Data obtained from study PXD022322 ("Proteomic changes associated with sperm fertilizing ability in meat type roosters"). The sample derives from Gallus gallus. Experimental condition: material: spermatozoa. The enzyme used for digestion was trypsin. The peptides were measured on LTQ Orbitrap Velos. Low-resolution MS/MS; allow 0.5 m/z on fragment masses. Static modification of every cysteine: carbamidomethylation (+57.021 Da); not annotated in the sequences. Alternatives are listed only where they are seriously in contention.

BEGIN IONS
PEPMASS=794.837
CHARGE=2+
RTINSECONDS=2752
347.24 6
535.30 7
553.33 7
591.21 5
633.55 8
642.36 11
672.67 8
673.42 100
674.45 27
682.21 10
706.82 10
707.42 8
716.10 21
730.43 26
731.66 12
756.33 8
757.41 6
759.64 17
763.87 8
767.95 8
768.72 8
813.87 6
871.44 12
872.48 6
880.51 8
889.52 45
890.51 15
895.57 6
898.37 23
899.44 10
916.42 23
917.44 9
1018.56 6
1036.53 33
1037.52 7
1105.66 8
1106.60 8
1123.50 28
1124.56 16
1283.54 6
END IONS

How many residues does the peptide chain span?
14 residues.

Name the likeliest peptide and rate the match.
GTFCSFDTPNDATR - 0.99

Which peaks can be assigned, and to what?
{"673.42": "y6", "889.52": "y8", "1036.53": "y9", "1123.50": "y10", "674.45": "y6 iso1", "898.37": "b8-18", "916.42": "b8", "716.10": "y12^2+", "1124.56": "y10 iso1", "890.51": "y8 iso1", "871.44": "y8-18", "642.36": "y11^2+", "682.21": "b6-18", "899.44": "b8-18 iso1", "706.82": "y12-18^2+", "917.44": "b8 iso1", "756.33": "y7-18", "633.55": "y11-18^2+", "1105.66": "y10-18", "553.33": "b5", "1037.52": "y9 iso1", "535.30": "b5-18", "347.24": "y3", "1283.54": "y11", "1018.56": "y9-18"}

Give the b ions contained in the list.
b5 and b8.

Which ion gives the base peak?
At m/z 673.42: y6, corresponding to the last 6 residues (PNDATR), charge 1+.